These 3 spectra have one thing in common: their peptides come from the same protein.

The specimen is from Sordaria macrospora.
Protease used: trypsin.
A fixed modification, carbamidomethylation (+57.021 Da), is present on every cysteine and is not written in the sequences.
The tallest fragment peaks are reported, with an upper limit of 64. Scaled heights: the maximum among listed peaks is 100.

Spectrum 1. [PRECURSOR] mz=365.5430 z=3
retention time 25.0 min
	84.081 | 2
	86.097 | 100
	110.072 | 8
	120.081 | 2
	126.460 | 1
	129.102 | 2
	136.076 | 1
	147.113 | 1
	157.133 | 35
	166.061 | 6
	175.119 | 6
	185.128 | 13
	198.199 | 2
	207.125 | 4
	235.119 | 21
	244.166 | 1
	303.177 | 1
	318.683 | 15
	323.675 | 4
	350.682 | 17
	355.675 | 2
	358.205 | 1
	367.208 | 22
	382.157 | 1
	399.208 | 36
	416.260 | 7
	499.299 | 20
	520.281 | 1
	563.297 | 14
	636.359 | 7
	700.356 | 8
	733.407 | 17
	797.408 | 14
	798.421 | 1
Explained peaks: 86.097: immonium L/I, 399.208: y6++, 157.133: a2, 367.208: y6-CH4SO++, 235.119: internal-PH, 499.299: y4-CH4SO, 350.682: y5++, 733.407: y6-CH4SO, 318.683: y5-CH4SO++, 563.297: y4, 797.408: y6, 185.128: b2, 110.072: immonium H, 700.356: y5, 636.359: y5-CH4SO, 416.260: y3, 175.119: y1, 207.125: internal-PH-CO, 382.157: internal-PHM[Oxidation], 303.177: y2
First choice: LAIPHM[Oxidation]IQR - 0.99

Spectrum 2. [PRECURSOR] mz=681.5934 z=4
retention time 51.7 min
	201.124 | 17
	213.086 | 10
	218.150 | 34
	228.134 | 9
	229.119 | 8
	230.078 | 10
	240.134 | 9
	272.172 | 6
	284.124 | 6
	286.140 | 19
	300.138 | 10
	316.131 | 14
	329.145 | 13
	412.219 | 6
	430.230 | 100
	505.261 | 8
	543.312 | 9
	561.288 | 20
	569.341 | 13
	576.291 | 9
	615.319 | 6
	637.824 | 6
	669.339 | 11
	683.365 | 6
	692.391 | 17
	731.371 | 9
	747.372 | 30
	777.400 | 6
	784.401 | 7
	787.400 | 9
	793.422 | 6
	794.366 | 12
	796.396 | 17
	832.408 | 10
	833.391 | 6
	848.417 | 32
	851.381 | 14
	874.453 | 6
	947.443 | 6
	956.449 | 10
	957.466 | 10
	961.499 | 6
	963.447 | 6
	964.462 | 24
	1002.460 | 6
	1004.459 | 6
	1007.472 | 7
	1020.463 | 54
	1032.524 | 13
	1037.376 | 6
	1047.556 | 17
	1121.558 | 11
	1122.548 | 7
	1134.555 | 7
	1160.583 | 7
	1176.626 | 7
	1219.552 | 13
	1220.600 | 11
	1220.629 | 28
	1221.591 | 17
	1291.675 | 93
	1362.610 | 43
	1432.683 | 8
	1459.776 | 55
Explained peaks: 430.230: y4, 1291.675: b13, 1459.776: b15, 1020.463: y10, 218.150: y2, 848.417: y8, 747.372: y7, 1220.629: b12, 561.288: b11++, 286.140: internal-DVA, 692.391: b7, 201.124: y2-NH3, 329.145: internal-VND, 1220.600: y25-H2O++, 1121.558: b11, 300.138: internal-PAM, 230.078: internal-ND, 213.086: internal-PD, 957.466: y19-NH3++, 787.400: b16-NH3++, 543.312: y5, 240.134: internal-APA, 505.261: b5-NH3, 1432.683: y14, 1007.472: y20-H2O++, 793.422: b8, 1002.460: y10-H2O, 637.824: b13-NH3++, 412.219: y4-H2O, 284.124: internal-PDA, 963.447: y9
First choice: KHAGQGITVNDVAPAMIGDTGM[Oxidation]IPDAK - 0.99

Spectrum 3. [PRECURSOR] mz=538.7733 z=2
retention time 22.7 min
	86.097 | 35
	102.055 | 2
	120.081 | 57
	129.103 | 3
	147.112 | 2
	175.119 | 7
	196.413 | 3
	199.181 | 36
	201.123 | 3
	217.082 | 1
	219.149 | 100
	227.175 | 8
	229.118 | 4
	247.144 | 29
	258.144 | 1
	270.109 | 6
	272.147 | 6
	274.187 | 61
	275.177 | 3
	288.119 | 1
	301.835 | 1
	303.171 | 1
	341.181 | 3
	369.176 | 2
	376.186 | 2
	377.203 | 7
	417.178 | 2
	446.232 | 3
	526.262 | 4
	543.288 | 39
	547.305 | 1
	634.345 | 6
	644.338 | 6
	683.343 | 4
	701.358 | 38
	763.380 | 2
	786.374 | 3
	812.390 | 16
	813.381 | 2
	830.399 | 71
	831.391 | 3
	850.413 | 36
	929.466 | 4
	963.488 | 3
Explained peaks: 219.149: a2, 830.399: y8, 274.187: y2, 120.081: immonium F, 543.288: y5, 701.358: y7, 247.144: b2, 812.390: y8-H2O, 175.119: y1, 644.338: y6, 270.109: internal-PGD, 272.147: y5++, 526.262: y5-NH3, 683.343: y7-H2O, 929.466: y9, 229.118: internal-VE, 201.123: internal-VE-CO, 446.232: y4, 376.186: b3, 102.055: immonium E, 369.176: internal-PGDV, 288.119: internal-EGT
First choice: FVEGTPGDVR - 0.99
Further peaks fit a co-eluting peptide: LISESGITEK, 2+, precursor 538.80. Ions: 147.112: y1, 227.175: b2, 377.203: y3, 547.305: y5, 763.380: y7, 850.413: y8

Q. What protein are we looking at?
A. Uncharacterized protein (SMACR_08180, A0A8S8ZIR6).

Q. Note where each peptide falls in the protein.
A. LAIPHMIQR (154-162), KHAGQGITVNDVAPAMIGDTGMIPDAK (202-228), FVEGTPGDVR (229-238).

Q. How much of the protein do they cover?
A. The covered part amounts to 46 of 276 residues (17%).